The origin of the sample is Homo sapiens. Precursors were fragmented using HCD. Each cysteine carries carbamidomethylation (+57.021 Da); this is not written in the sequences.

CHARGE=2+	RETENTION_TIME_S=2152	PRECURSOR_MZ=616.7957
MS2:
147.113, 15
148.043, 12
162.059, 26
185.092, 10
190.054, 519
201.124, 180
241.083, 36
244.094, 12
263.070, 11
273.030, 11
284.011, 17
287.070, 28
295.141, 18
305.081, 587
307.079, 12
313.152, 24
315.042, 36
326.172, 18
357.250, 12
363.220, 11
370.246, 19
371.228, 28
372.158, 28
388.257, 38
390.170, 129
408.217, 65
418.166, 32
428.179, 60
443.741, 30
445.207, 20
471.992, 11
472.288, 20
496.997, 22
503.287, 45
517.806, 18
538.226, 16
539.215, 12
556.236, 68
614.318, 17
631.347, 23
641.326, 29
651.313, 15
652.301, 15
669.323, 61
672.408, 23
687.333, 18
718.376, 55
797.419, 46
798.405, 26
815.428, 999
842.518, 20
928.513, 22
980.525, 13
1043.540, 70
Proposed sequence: (ac)-M(ox)DIPSQDQLK, probability 0.99
Calculated monoisotopic mass: 1231.5755 Da | Error: +1.1 ppm | Share of listed intensity explained: 83% | Bond coverage: 8 of 9 | Taxon: Homo sapiens | Neutral mass: 1231.577 Da
Fragment annotation:
mz,ion
147.11,y(1)
388.26,y(3)
503.29,y(4)
631.35,y(5)
718.38,y(6)
815.43,y(7)
408.22,y(7)^2+
928.51,y(8)
1043.54,y(9)
190.05,b(1)
305.08,b(2)
418.17,b(3)
370.25,y(3)-18
371.23,y(3)-17
614.32,y(5)-17
797.42,y(7)-18
798.41,y(7)-17
241.08,b(2)-64
287.07,b(2)-18
162.06,a(1)
390.17,a(3)
185.09,PS internal
244.09,QD internal
295.14,PSQ-18 internal
313.15,PSQ internal
326.17,DIP internal
428.18,PSQD internal
556.24,PSQDQ internal
669.32,PSQDQL internal